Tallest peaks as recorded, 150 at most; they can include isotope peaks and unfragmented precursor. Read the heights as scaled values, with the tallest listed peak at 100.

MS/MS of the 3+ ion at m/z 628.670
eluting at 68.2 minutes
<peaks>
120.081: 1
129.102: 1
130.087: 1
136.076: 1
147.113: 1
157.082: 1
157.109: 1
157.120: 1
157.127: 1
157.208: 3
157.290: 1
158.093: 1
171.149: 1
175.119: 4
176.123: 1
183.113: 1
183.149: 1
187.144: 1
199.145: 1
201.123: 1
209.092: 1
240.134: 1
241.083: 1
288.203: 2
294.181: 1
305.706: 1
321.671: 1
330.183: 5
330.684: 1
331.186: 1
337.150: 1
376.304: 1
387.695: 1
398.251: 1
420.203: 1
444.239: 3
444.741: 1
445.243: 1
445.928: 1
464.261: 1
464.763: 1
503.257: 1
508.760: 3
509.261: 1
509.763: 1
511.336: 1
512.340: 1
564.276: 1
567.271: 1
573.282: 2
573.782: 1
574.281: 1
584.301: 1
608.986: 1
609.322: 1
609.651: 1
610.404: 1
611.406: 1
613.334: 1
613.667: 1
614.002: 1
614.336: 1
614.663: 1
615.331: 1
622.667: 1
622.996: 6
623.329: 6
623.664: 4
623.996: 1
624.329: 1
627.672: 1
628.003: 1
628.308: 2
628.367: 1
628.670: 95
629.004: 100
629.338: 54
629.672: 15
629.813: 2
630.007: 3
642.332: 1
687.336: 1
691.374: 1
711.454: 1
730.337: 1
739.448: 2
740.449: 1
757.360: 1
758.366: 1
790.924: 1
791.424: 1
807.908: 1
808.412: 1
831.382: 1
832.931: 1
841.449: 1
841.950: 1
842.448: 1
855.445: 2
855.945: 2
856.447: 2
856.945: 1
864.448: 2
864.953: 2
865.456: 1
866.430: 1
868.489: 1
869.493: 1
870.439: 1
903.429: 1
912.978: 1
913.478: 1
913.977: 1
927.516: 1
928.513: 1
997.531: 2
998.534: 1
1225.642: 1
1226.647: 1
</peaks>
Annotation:
175.119 → y1
503.257 → y4
330.183 → y5^2
387.695 → y6^2
444.239 → y7^2
508.760 → y8^2
573.282 → y9^2
687.336 → y11^2
807.908 → y13^2
864.448 → y14^2
398.251 → b3
511.336 → b4
610.404 → b5
305.706 → b5^2
739.448 → b6
868.489 → b7
997.531 → b8
1225.642 → b10
691.374 → b11^2
790.924 → b13^2
855.445 → b14^2
157.109 → y1-H2O
158.093 → y1-NH3
642.332 → y5-NH3
321.671 → y5-NH3^2
757.360 → y6-NH3
870.439 → y7-NH3
564.276 → y9-H2O^2
855.945 → y14-NH3^2
711.454 → a6
622.667 → prec-H2O^3
622.996 → prec-NH3^3
628.670 → prec^3
176.123 → y1 13C
330.684 → y5^2 13C
331.186 → y5^2 13C2
444.741 → y7^2 13C
445.243 → y7^2 13C2
509.261 → y8^2 13C
509.763 → y8^2 13C2
512.340 → b4 13C
573.782 → y9^2 13C
574.281 → y9^2 13C2
611.406 → b5 13C
623.329 → prec-NH3^3 13C
623.664 → prec-NH3^3 13C2
623.996 → prec-NH3^3 13C3
629.004 → prec^3 13C
629.338 → prec^3 13C2
629.672 → prec^3 13C3
740.449 → b6 13C
758.366 → y6-NH3 13C
791.424 → b13^2 13C
808.412 → y13^2 13C
856.447 → y14-NH3^2 13C
856.945 → y14-NH3^2 13C2
864.953 → y14^2 13C
865.456 → y14^2 13C2
869.493 → b7 13C
998.534 → b8 13C
1226.647 → b10 13C
Proposed sequence: RIQLVEEELDRAQER
Estimated probability: 99%
Next best: none
Elemental formula: C78H134N26O28; Backbone bonds with an ion: 13 of 14; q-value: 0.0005; Residues whose order the peaks leave open: A12-Q13

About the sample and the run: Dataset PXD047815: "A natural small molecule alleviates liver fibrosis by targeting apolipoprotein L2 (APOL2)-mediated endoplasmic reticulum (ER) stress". Biological source: Homo sapiens. Peptides were generated by digestion with trypsin. Instrument and fragmentation method: Q Exactive, HCD.